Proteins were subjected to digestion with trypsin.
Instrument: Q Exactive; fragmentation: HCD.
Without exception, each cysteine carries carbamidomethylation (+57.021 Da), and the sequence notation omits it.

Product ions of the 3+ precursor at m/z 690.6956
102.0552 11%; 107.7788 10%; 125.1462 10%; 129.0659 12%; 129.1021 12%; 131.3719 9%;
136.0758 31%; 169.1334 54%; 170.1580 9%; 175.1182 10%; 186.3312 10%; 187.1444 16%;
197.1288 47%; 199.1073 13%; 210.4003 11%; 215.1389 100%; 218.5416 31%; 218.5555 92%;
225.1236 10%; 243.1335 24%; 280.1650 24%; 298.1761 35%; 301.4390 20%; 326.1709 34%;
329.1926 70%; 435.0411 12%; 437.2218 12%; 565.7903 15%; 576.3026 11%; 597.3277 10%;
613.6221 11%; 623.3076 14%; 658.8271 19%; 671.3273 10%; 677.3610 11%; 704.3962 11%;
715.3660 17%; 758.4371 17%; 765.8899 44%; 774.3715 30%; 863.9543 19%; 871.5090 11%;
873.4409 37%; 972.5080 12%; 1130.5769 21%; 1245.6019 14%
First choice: EITPVTLADGTVVSKDDGPR (confidence 0.99)
Modified residues: none; Formula: C88H148N24O33; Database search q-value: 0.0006
Matched peaks: y1+ = 175.12, y3+ = 329.19, y7+ = 774.37, y8+ = 873.44, y8++ = 437.22, y9+ = 972.51, y11+ = 1130.58, y11++ = 565.79, y12+ = 1245.60, y12++ = 623.31, y13++ = 658.83, y14++ = 715.37, y15++ = 765.89, y17++ = 863.95, y17+++ = 576.30, b2+ = 243.13, b2-H2O+ = 225.12, b3-H2O+ = 326.17, a1+ = 102.06, a2+ = 215.14, internal PV-CO = 169.13, internal PV = 197.13, internal TP = 199.11, internal TPV-H2O = 280.17, internal TPV = 298.18